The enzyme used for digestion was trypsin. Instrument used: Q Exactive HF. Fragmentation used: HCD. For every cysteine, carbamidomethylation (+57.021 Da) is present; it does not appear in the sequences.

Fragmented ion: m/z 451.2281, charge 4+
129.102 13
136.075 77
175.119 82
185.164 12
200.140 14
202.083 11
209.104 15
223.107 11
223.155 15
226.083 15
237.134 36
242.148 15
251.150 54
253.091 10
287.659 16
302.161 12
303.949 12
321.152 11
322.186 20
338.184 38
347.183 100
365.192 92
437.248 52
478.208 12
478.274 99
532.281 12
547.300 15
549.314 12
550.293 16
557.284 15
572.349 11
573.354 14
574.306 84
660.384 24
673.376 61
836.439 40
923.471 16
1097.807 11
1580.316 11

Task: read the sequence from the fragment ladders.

The precursor ion (m/z 451.2281, charge 4+) has a neutral mass of 1800.883 Da.

y series, C-terminal end first, starting from the mass of water plus a proton (19.018):
y1 175.119: +156.101 = R
y2 338.184: +163.065 = Y
y3 437.248: +99.064 = V
y4 574.306: +137.058 = H
y5 673.376: +99.070 = V
y6 836.439: +163.063 = Y
y7 923.471: +87.032 = S
Beyond the last y ion, up to the whole peptide (MH+): 878.42 = a gap of unknown composition

With a proton (1.007) as the starting point, the b ladder from the N-terminus reads:
b2 251.150: +250.143 = a gap (could be H + L/I, in either order)
b3 365.192: +114.042 = N
b4 478.274: +113.082 = L/I
b5 549.314: +71.040 = A

b 549.314 plus y 923.471 differs from the neutral mass plus two protons by 330.11 = a gap of unknown composition

From these steps alone: {250.143}NLA{330.11}SYVHVYR. Each L may be isoleucine.

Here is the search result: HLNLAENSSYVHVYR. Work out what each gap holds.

HL weighs 250.143, for the gap of 250.143.
ENS weighs 330.118, for the gap of 330.11.
The peptide's calculated mass is 1800.891 Da.

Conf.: high, 99%
Peak assignments:
y1 175.12
y2 338.18
y3 437.25
y4 574.31
y4 2+ 287.66
y5 673.38
y6 836.44
y7 923.47
b2 251.15
b3 365.19
b4 478.27
b5 549.31
y2-NH3 321.15
y4-NH3 557.28
b3-H2O 347.18
b5-NH3 532.28
a2 223.16
NS internal 202.08
VH internal 237.13
immonium Y 136.08